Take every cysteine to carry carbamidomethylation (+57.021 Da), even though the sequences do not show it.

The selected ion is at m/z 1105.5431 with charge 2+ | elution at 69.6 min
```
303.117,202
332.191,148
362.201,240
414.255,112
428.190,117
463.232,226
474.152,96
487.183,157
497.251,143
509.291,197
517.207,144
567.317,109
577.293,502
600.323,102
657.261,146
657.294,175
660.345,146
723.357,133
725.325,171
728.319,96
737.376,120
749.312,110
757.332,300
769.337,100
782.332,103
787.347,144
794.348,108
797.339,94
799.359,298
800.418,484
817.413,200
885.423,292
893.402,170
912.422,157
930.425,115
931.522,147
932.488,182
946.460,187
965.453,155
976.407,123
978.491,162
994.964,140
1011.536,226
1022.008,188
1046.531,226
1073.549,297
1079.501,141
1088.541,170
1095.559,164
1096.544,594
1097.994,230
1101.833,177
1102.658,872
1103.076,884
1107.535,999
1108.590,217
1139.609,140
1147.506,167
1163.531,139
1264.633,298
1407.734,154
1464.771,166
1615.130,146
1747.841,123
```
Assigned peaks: 332.191 is y3, 463.232 is y4, 487.183 is b4-17, 728.319 is b6-18, 946.460 is b8, 1046.531 is y10, 1073.549 is parent-64^2, 1096.544 is parent-18^2, 1264.633 is y12, 1464.771 is y14, 1747.841 is b16
First choice: QM(+15.99)LDLESLAFDQGGLLMANK, 90%
Modified residues: oxidation on M2 | Chemical formula: C95H156N24O32S2 | Theoretical neutral mass: 2209.0759 Da | Precursor mass error: -1.9 ppm | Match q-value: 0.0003 | Neutral mass: 2209.072 Da | Residues whose order the peaks leave open: Q1-E6, S7-L8, A9-F10, D11-L16, A18-K20

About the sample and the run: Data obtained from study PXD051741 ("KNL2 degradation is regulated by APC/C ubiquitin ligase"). Sample organism: Arabidopsis thaliana. Experimental condition: extract: IgG bead affinity purification, in-gel tryptic digest. enzyme=trypsin. The experiment used maXis as its mass spectrometer.